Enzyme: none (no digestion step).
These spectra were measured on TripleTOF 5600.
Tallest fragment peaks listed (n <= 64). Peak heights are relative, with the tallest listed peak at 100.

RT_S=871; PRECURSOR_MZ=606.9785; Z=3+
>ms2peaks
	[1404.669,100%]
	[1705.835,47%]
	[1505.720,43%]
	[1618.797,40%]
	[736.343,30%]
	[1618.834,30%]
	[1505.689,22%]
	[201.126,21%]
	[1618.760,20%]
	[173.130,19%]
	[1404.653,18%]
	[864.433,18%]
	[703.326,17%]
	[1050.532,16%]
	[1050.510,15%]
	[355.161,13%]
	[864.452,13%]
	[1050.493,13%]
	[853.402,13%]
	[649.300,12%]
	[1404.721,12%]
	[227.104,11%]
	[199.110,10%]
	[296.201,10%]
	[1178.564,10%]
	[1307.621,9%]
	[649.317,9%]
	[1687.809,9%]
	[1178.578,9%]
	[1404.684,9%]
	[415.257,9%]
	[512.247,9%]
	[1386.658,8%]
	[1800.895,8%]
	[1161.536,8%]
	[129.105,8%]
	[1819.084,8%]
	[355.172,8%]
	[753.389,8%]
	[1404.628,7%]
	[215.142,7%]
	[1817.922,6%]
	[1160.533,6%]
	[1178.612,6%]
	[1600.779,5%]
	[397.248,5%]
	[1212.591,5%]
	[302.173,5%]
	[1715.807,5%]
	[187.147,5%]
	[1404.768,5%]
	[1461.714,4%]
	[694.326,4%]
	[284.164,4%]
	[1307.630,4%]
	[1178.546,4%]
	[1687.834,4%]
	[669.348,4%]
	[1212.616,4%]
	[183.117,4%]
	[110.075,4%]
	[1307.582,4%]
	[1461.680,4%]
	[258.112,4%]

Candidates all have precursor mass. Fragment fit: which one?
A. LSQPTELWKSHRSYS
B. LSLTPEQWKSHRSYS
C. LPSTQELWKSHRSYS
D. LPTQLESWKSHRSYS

Candidate B, LSLTPEQWKSHRSYS.

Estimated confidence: very strong, 99%
Annotated peaks: a2 173.130 | b2-H2O 183.117 | int(LT-CO) 187.147 | int(TP) 199.110 | b2 201.126 | int(LT) 215.142 | int(PE) 227.104 | int(EQ) 258.112 | int(SLT-H2O) 284.164 | b3-H2O 296.201 | int(SLT) 302.173 | int(PEQ) 355.161 | b4-H2O 397.248 | b4 415.257 | y4 512.247 | y5 649.300 | y11-NH3^2+ 694.326 | y6 736.343 | y14^2+ 853.402 | y7 864.433 | y8 1050.510 | y9-NH3 1161.536 | y9 1178.564 | y10 1307.621 | y11-H2O 1386.658 | y11 1404.669 | y12 1505.720 | y13-H2O 1600.779 | y13 1618.797 | y14-H2O 1687.809 | y14 1705.835